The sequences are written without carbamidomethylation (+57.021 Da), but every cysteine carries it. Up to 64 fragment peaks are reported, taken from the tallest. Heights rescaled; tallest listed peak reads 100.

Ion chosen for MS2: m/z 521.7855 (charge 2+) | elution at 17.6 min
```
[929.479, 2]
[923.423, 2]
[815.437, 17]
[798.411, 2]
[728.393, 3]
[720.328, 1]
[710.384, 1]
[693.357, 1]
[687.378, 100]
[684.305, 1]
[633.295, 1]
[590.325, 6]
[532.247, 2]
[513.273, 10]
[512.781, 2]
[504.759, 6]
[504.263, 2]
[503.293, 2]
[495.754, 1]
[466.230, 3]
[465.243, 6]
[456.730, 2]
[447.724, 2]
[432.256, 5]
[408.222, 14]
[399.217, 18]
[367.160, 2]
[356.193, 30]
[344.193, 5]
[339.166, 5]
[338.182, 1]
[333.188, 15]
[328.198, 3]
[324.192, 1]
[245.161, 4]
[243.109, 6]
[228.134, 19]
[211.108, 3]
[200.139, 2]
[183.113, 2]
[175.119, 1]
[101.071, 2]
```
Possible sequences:
1. LNQPSAVGTR [very high]
Formula: C43H75N15O15
Monoisotopic mass: 1041.5567 Da
Bonds covered: 8 of 9
Precursor neutral mass: 1041.556 Da
Order taken from the database: G8-T9
Peak identities:
Q immonium: 101.071
y1+: 175.119
a2+: 200.139
b2-NH3+: 211.108
b2+: 228.134
int. NQ: 243.109
a3+: 328.198
y3+: 333.188
b3-H2O+: 338.182
b3-NH3+: 339.166
y7++: 344.193
b3+: 356.193
y8-H2O++: 399.217
y8++: 408.222
y4+: 432.256
y9-NH3++: 456.730
y9++: 465.243
y5+: 503.293
p-H2O++: 512.781
p-NH3++: 513.273
y6+: 590.325
y7+: 687.378
b7-NH3+: 693.357
b7+: 710.384
y8-NH3+: 798.411
y8+: 815.437
y9+: 929.479

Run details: The sample: run type: standard. The spectra were recorded with HCD fragmentation. These are synthetic peptides, not a digest.